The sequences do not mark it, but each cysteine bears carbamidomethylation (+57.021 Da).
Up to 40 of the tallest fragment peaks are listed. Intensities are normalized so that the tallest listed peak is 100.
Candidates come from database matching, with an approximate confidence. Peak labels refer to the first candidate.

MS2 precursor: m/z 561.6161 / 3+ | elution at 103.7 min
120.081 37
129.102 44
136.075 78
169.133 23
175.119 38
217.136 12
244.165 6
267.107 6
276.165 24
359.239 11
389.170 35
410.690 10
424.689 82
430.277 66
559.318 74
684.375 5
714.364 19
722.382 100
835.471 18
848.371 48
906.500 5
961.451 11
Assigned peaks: y1 +R (175.119), y3 +IA (359.239), y4 +A (430.277), y5 +E (559.318), y6 +Y (722.382), y7 +I (835.471), y8 +A (906.500), b6++ (389.170), b7 +A (848.371), b7++ (424.689), b8 +I (961.451), a2 (217.136), HE internal (267.107), immonium Y (136.075)
Assignment: LMHEHEAIYEAIAR - near certain, 99%
PTMs: none
Molecular formula: C74H115N21O22S
Monoisotopic mass: 1681.8246 Da
Measured neutral mass: 1681.826 Da
Order not fixed by the main ion series: L1-E6, I12-A13

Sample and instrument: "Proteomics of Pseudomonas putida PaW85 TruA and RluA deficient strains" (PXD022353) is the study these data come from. Sample from Pseudomonas putida KT2440. Cells grown in M9 glucose + casamino acids to mid-log (OD580 ~1.0); whole-cell proteome trypsin digested; label-free LC-MS/MS on Agilent 1200 nanoLC with LTQ Orbitrap XL; MaxQuant/Perseus quantification. Recorded for this sample: strain: PaW85 (KT2440 isogenic); material: whole cells; genotype: truA deletion; medium: M9 glucose + casamino acids; time: mid-log phase. Cleaved with trypsin. Source instrument: LTQ Orbitrap XL.